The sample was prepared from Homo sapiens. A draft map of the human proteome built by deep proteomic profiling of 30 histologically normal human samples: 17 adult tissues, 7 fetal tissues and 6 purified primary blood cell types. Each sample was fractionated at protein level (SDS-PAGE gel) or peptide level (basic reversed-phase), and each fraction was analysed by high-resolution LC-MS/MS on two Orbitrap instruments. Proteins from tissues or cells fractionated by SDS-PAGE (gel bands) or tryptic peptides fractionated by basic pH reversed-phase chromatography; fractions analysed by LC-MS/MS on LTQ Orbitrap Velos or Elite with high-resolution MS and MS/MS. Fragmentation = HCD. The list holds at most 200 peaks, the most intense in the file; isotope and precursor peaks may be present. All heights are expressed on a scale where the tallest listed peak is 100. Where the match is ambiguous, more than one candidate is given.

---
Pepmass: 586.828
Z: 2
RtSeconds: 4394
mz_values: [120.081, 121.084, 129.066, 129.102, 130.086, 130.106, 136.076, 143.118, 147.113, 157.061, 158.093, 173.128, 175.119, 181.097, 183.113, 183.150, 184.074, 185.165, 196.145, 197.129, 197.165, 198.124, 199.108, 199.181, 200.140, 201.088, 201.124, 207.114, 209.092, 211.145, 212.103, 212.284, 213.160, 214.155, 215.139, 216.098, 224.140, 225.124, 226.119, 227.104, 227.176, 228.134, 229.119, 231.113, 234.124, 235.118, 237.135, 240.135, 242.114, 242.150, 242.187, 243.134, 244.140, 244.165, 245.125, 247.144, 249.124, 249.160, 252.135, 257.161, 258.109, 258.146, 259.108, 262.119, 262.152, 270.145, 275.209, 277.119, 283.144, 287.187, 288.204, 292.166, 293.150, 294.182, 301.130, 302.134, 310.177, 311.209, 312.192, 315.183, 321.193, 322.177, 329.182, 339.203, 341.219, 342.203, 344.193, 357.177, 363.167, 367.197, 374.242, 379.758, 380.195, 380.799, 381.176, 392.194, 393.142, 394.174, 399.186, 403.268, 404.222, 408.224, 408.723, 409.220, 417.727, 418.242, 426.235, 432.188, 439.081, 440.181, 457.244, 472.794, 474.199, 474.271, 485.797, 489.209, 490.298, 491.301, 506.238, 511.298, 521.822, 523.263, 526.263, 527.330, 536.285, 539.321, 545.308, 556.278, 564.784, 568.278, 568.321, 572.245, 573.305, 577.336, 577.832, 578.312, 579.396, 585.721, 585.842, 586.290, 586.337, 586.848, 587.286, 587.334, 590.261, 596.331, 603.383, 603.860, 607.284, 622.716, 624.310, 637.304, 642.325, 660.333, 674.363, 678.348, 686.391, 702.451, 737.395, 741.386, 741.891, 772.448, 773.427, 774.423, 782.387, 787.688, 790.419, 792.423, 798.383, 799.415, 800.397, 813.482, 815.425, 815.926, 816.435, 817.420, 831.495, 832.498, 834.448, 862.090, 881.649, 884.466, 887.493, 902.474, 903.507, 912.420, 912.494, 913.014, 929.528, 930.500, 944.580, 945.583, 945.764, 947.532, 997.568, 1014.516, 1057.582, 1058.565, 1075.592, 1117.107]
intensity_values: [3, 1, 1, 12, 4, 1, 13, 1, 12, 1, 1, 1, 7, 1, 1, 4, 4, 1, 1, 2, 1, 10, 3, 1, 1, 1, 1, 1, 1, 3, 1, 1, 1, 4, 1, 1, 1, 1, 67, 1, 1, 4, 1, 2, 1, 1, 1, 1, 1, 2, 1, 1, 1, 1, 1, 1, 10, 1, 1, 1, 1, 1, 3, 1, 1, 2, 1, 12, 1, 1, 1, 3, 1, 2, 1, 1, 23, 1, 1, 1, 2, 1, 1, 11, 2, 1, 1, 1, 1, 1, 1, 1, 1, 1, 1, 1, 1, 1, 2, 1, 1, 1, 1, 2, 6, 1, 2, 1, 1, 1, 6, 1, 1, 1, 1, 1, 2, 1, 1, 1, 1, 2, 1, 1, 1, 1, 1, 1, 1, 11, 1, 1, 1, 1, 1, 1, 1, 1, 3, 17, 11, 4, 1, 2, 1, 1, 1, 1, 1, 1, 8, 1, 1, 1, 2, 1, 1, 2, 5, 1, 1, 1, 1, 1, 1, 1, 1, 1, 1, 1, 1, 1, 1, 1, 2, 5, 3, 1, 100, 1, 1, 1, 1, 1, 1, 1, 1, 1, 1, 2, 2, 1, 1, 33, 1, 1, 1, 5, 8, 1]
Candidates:
  PQLPITNFSR (confidence 99%)
Mods: none
Elemental formula: C53H85N15O15
Calculated mass: 1171.6350 Da
From protein: Filamin-A (FLNA, P21333)
Protein positions: 181-190
Fragment annotation: 120.081 (immonium F); 121.084 (immonium F M+1); 158.093 (y1-NH3+); 175.119 (y1+); 183.150 (int LP-CO); 197.129 (int IT-H2O); 198.124 (a2+); 209.092 (b2-NH3+); 211.145 (int LP); 214.155 (int QL-CO); 215.139 (int IT); 216.098 (int TN); 226.119 (b2+); 234.124 (int NF-CO); 242.150 (int QL); 244.140 (y2-H2O+); 245.125 (y2-NH3+); 262.119 (int NF); 262.152 (y2+); 294.182 (int PIT-H2O); 311.209 (a3+); 312.192 (int PIT); 321.193 (b3-H2O+); 322.177 (b3-NH3+); 329.182 (int ITN); 339.203 (b3+); 363.167 (int TNF); 392.194 (y3-NH3+); 409.220 (y3+); 417.727 (y7++); 418.242 (b4-H2O+); 426.235 (int PITN); 474.271 (y8++); 506.238 (y4-NH3+); 523.263 (y4+); 573.305 (int PITNF); 578.312 (precursor-NH3++); 607.284 (y5-NH3+); 624.310 (y5+); 660.333 (int PITNFS); 737.395 (y6+); 816.435 (y7-H2O+); 817.420 (y7-NH3+); 834.448 (y7+); 929.528 (y8-H2O+); 930.500 (y8-NH3+); 947.532 (y8+); 1057.582 (y9-H2O+); 1058.565 (y9-NH3+); 1075.592 (y9+)